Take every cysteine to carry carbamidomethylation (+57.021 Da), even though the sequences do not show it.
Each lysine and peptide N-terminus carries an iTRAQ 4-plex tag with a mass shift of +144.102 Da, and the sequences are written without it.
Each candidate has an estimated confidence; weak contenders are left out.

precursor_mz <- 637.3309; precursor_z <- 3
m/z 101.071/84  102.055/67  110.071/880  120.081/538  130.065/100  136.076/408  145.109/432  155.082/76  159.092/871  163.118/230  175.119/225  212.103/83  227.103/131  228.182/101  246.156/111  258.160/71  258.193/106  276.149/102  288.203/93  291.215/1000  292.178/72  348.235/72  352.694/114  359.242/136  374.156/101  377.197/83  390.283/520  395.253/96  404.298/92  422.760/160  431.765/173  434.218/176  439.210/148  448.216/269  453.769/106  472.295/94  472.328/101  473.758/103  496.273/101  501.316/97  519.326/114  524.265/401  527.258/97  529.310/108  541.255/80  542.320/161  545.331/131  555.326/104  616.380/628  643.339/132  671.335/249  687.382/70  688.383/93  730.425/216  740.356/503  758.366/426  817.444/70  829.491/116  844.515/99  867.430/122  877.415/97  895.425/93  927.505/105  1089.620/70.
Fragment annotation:
E immonium	102.06
H immonium	110.07
F immonium	120.08
intact tag	145.11
W immonium	159.09
int NP	212.10
int PE	227.10
b1	276.15
y1	291.22
b2	377.20
y2	390.28
b6-H2O 2+	439.21
b6 2+	448.22
a3	496.27
y3-H2O	501.32
y3	519.33
b3	524.27
b7 2+	541.26
y4	616.38
a4	643.34
b4	671.34
y5	730.43
b5-H2O	740.36
b5	758.37
y6	829.49
a6	867.43
b6-H2O	877.42
b6	895.43
Best match: MTFFSHWVNPEVK
Match confidence: 0.99
Lower-ranked matches: nothing close
PTMs: only the fixed ones | Calculated monoisotopic mass: 1908.9800 Da | Bond coverage: 12 of 12 | Source protein: Protein SPATA31F3 (Spata31f3, Q80YD3) | Position in protein: 303-315 | Residues the ladder does not order: none

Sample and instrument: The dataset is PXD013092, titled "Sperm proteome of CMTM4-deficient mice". The sample is from Mus musculus. The sample: material: sperm; itraq mix: Cmtm4 knockout and wild type. Digest: trypsin. Run on Q Exactive.